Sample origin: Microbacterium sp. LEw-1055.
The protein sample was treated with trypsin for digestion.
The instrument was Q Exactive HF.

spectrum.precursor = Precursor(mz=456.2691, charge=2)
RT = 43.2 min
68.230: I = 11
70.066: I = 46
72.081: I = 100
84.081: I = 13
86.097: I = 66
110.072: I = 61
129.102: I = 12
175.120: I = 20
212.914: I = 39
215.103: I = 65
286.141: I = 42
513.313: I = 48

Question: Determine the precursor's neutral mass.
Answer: 910.524 Da, where the mass equals 2 times (m/z − 1.00728).

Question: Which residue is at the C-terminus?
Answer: R = arginine.

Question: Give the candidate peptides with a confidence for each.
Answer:
1. VDALPVAAR (99%)

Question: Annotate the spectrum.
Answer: 70.066 -> imm P, 72.081 -> imm V, 86.097 -> imm L/I, 175.120 -> y1, 215.103 -> b2, 286.141 -> b3, 513.313 -> y5

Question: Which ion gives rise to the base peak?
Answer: The signal at m/z 72.081 is annotated imm V: the immonium ion of valine.

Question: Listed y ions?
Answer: y1 and y5.

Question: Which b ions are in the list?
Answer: b2 and b3.

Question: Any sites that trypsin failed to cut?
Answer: No, none.